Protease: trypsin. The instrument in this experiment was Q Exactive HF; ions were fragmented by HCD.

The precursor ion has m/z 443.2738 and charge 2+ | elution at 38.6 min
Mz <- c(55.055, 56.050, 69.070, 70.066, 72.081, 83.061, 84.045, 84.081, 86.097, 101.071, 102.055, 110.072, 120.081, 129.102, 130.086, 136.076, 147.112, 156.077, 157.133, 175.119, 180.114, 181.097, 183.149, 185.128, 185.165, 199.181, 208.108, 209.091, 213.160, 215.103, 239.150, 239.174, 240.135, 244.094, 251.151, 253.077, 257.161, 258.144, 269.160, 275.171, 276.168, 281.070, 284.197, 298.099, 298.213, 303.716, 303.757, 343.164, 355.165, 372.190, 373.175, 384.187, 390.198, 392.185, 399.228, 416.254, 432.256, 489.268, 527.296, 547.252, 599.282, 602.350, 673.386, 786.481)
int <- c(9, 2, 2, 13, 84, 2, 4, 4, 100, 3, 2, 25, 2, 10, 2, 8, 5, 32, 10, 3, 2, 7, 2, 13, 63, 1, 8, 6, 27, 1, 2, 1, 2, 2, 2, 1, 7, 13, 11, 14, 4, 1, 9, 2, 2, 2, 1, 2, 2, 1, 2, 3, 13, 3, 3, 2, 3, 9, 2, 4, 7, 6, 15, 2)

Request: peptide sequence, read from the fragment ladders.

Converting the precursor at m/z 443.2738 (2+) to neutral mass gives 884.533 Da.

y series, read from the C-terminus, starting from water plus a proton (19.018):
y1 147.112: +128.094 = K
y2 275.171: +128.059 = Q
y3 390.198: +115.027 = D
y4 489.268: +99.070 = V
y5 602.350: +113.082 = L/I
y6 673.386: +71.036 = A
Mass difference, last y ion to MH+: 212.15 = a gap (could be L/I + V, in either order)

b-ion ladder, read starting at the N-terminus, from a single proton (1.007):
b2 213.160: +212.153 = a gap (could be L/I + V, in either order)
b3 284.197: +71.037 = A

Partial sequence: (212.153 Da)ALVDQK. I and L are not distinguished.

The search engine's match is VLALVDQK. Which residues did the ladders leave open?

VL accounts for the 212.153 gap (calc. 212.152).
Peptide mass: 884.533 Da (calculated).

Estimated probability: 99%
Explained peaks:
imm. V 72.081
imm. Q-NH3 84.045
imm. K-NH3 84.081
imm. L/I 86.097
imm. Q 101.071
y1-H2O 129.102
y1-NH3 130.086
y1 147.112
internal LA-CO 157.133
internal LA 185.128
a2 185.165
b2 213.160
internal VD 215.103
internal DQ 244.094
y2-H2O 257.161
y2-NH3 258.144
y2 275.171
b3 284.197
internal LAL 298.213
internal VDQ 343.164
y3-H2O 372.190
y3-NH3 373.175
y3 390.198
y4 489.268
y5 602.350
y6 673.386